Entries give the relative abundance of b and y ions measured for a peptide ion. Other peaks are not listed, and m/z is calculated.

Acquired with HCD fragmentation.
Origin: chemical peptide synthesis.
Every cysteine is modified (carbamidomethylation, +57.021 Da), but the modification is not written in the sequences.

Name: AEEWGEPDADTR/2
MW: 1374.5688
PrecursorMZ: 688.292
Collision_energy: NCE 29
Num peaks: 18
175.1190 3 y1
201.0870 43 b2
276.1666 37 y2
330.1296 24 b3
337.6588 6 y6++
391.1936 3 y3
462.2307 15 y4
516.2089 6 b4
523.7305 3 y9++
573.2303 5 b5
577.2576 2 y5
588.2518 1 y10++
674.3104 100 y6
702.2729 4 b6
803.3530 12 y7
860.3745 70 y8
1046.4537 34 y9
1175.4963 10 y10

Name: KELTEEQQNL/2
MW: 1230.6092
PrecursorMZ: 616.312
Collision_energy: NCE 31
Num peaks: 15
132.1019 32 y1
246.1448 53 y2
258.1448 19 b2
365.6845 7 b6++
371.2289 74 b3
374.2034 12 y3
429.7138 18 b7++
472.2766 36 b4
493.7431 16 b8++
550.7646 17 b9++
601.3192 66 b5
730.3618 100 b6
858.4203 99 b7
986.4789 63 b8
1100.5219 14 b9

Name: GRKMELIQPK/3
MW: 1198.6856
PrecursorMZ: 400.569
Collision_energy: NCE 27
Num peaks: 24
147.1128 13 y1
171.6160 1 b3++
214.1299 8 b2
237.1363 9 b4++
243.1577 5 y4++
244.1656 100 y2
299.6998 5 y5++
301.6576 18 b5++
342.2248 27 b3
358.1996 33 b6++
372.2242 15 y3
414.7416 21 b7++
473.2653 10 b4
478.7709 13 b8++
485.3082 48 y4
493.7888 1 y8++
527.2973 5 b9++
598.3923 38 y5
602.3079 31 b5
715.3920 20 b6
727.4349 13 y6
828.4760 9 b7
858.4753 1 y7
956.5346 4 b8

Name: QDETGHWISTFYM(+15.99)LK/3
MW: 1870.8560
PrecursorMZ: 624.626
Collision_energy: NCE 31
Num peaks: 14
147.1128 32 y1
244.0928 12 b2
260.1969 20 y2
407.2323 29 y3
570.2956 67 y4
668.2634 15 b6
671.3367 9 y10++
717.3640 43 y5
750.3712 8 y12++
818.4117 36 y6
872.4060 18 y14++
905.4437 100 y7
1018.5278 36 y8
1204.6071 22 y9

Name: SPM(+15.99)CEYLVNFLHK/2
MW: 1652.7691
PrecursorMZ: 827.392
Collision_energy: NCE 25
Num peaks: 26
147.1128 13 y1
185.0921 17 b2
284.1717 59 y2
332.1275 9 b3
397.2558 28 y3
492.1581 19 b4
544.3242 23 y4
621.2007 45 b5
658.3671 88 y5
661.8317 6 y10++
735.3494 100 y11++
754.3391 38 b12++
757.4355 69 y6
783.8758 93 y12++
784.2640 29 b6
870.5196 50 y7
897.3481 25 b7
996.4165 35 b8
1033.5829 69 y8
1110.4595 11 b9
1162.6255 33 y9
1257.5278 12 b10
1322.6561 60 y10
1370.6119 13 b11
1469.6915 21 y11
1507.6708 9 b12

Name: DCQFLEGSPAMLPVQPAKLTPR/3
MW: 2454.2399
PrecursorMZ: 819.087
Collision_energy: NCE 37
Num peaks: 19
175.1190 9 y1
272.1717 9 y2
276.0649 22 b2
373.2194 3 y3
404.1234 17 b3
486.3035 4 y4
551.1918 9 b4
553.8376 10 y10++
610.3797 3 y11++
685.4355 3 y6
782.4883 32 y7
793.3185 2 b6
910.5469 7 y8
1009.6153 7 y9
1106.6681 100 y10
1219.7521 17 y11
1350.7926 7 y12
1421.8297 2 y13
1518.8824 7 y14

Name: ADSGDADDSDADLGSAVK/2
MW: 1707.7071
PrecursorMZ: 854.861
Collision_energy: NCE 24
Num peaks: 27
147.1128 34 y1
187.0713 32 b2
246.1812 23 y2
274.1034 22 b3
317.2183 14 y3
331.1248 24 b4
404.2504 13 y4
446.1518 83 b5
461.2718 55 y5
517.1889 41 b6
574.3559 35 y6
632.2158 29 b7
689.3828 33 y7
718.3128 14 y15++
747.2428 19 b8
760.4199 27 y8
761.8288 47 y16++
819.3423 13 y17++
875.4469 39 y9
949.3018 10 b10
962.4789 64 y10
1077.5059 89 y11
1192.5328 100 y12
1263.5699 53 y13
1378.5968 23 y14
1435.6183 14 y15
1562.6089 10 b17

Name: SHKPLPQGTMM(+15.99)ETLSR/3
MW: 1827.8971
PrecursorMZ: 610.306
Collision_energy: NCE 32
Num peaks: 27
175.1190 28 y1
225.0982 100 b2
262.1510 16 y2
330.6950 15 b6++
353.1932 17 b3
375.2350 11 y3
394.7243 13 b7++
423.2350 8 b8++
442.2042 16 y7++
450.2459 6 b4
473.7589 15 b9++
476.2827 32 y4
492.7281 5 y8++
521.2388 6 y9++
539.2791 14 b10++
563.3300 25 b5
605.3253 51 y5
633.7945 43 y11++
690.3365 8 y12++
752.3607 41 y6
784.3840 6 b14++
788.4413 7 b7
802.9104 19 y14++
883.4012 36 y7
984.4489 9 y8
1041.4703 48 y9
1266.5817 6 y11

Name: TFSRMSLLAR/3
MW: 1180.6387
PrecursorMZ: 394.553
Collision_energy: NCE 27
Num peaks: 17
175.1190 7 y1
180.1237 1 y3++
236.6657 1 y4++
246.1561 5 y2
246.6319 1 b4++
249.1234 3 b2
355.6682 1 b6++
359.2401 9 y3
423.7525 2 y7++
467.2686 100 y8++
472.3242 3 y4
540.8028 48 y9++
559.3562 4 y5
623.2970 1 b5
690.3967 5 y6
710.3290 2 b6
823.4131 1 b7